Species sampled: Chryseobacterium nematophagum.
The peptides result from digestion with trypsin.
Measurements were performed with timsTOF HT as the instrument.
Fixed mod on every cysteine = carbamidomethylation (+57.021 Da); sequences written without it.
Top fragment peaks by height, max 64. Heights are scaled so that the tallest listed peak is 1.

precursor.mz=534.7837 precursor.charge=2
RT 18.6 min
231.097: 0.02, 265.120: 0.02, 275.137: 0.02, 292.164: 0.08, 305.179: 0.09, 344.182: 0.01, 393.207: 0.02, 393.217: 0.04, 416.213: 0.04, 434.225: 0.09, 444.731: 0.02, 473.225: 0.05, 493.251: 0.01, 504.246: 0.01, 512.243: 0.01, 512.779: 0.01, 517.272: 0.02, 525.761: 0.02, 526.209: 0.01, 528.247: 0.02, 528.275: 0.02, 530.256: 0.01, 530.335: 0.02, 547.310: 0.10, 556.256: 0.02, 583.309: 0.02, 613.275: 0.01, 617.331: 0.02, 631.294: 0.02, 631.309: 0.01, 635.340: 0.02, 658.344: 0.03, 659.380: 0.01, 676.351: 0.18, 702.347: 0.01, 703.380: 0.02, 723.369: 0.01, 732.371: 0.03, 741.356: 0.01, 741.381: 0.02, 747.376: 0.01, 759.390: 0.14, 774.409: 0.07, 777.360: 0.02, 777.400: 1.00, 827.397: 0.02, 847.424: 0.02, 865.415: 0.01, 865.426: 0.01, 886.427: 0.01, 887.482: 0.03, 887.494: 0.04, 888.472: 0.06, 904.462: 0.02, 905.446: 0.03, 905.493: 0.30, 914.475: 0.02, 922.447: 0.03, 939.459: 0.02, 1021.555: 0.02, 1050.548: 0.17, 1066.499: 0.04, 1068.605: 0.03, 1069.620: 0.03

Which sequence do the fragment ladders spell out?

The 2+ precursor at m/z 534.7837 corresponds to a neutral mass of 1067.553 Da.

From the C-terminus, the y series, with water plus one proton (19.018) as its origin:
y? 305.179: +286.161 = a gap, left open
y? 434.225: +129.046 = E
y? 547.310: +113.085 = L/I
y? 676.351: +129.041 = E
y? 777.400: +101.049 = T
y? 905.493: +128.093 = K
Final y -> MH+: 163.07 = Y

b ladder from the N-terminus, baseline proton = 1.007:
b2 292.164: +291.157 = perhaps K + Y (order unknown)
b3 393.217: +101.053 = T
b5 635.340: +242.123 = perhaps E + L/I, or K + N (order unknown)
b7 865.426: +230.086 = perhaps E + T (order unknown)
b8 922.447: +57.021 = G
From the final b ion to the whole peptide (MH+ minus water): 128.10 = K

Given the precursor mass, the b ion at 865.426 and the y ion at 305.179 break bonds that are 101.04 apart: T

YKTELETGK, calculated mass 1067.550 Da, is the peptide that was matched. The ladders do not distinguish L from I.

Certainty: secure
Assigned peaks:
  231.097 internal-TE
  275.137 b2-NH3
  292.164 b2
  305.179 y3
  344.182 internal-TEL
  393.217 b3
  416.213 y4-H2O
  434.225 y4
  444.731 y8-NH3(2+)
  473.225 internal-TELE
  504.246 b4-H2O
  547.310 y5
  617.331 b5-H2O
  635.340 b5
  658.344 y6-H2O
  676.351 y6
  759.390 y7-H2O
  777.400 y7
  847.424 b7-H2O
  865.426 b7
  887.482 y8-H2O
  888.472 y8-NH3
  905.493 y8
  922.447 b8